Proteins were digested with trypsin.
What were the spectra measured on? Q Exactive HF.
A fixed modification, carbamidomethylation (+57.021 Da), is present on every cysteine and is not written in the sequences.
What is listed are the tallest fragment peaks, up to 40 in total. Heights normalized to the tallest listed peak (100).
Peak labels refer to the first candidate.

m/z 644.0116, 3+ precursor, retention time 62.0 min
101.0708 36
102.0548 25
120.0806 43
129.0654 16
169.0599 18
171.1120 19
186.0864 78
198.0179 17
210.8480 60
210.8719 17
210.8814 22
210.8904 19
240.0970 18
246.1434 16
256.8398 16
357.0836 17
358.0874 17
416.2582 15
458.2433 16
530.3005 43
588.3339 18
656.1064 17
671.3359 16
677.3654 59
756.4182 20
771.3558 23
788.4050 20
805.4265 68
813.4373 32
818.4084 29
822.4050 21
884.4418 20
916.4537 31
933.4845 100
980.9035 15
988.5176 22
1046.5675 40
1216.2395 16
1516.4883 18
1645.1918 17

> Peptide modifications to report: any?
No, nothing to report.

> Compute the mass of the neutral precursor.
1929.013 Da, the result of (m/z minus 1.00728) times 3.

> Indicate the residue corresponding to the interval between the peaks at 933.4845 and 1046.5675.
The interval measures 113.0830 and matches leucine or isoleucine (L/I), residue mass 113.0841.

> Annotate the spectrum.
y3 +QLR 416.2582
y4 +N 530.3005
y5 +F 677.3654
y6 +Q 805.4265
y7 +Q 933.4845
y8 +I 1046.5675
b2 +GQ 186.0864
b7 771.3558
b8 +I 884.4418
y6-17 788.4050
y7-17 916.4537
b2-17 169.0599
immonium Q 101.0708
immonium E 102.0548
immonium F 120.0806

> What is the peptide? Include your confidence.
GQLSQEQIIQQFNQLR (very high, 99%)

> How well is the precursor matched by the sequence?
Using the theoretical m/z of 644.0096, one obtains an error of +3.2 ppm.

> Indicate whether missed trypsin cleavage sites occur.
Zero missed sites.

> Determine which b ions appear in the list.
b2, b7 and b8.